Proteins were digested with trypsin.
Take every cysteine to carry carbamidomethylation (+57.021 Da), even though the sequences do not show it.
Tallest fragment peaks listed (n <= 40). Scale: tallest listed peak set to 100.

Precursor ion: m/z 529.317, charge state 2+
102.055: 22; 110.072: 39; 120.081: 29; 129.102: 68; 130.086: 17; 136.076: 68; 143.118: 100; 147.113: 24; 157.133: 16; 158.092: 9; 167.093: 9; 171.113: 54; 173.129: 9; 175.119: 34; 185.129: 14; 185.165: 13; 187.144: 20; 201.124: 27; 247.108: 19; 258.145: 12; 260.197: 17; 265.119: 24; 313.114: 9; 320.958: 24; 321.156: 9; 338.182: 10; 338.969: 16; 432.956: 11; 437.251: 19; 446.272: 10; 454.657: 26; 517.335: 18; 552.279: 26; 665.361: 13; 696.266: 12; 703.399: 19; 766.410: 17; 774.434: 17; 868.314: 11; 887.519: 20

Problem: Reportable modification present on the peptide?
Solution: Yes: deamidation on N6.

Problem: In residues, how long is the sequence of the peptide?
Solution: 11 residues long.

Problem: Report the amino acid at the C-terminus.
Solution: Lysine (K).

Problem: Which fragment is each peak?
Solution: y1 (147.113), y2 (260.197), y5 (517.335), y7 (703.399), y8 (774.434), y9 (887.519), b2 (171.113), y1-H2O (129.102), y1-NH3 (130.086), a2 (143.118), internal GSI (258.145)

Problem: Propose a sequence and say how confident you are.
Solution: AVLAAN[Deamidated]GSILK
Est. probability: 0.98

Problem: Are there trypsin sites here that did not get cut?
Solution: No missed sites.

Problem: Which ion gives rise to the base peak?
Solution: For m/z 143.118, the assignment is a2: the first 2 residues (AV), charge 1+, minus CO.

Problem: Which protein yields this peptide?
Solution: 3 beta-hydroxysteroid dehydrogenase/Delta 5-->4-isomerase type 1 (Hsd3b1, P22071), residues 165 to 175; the same sequence is also encoded elsewhere (other genes: 5).

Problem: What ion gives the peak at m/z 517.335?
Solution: At m/z 517.335 the ion is y5, which denotes the last 5 residues (GSILK), charge 1+.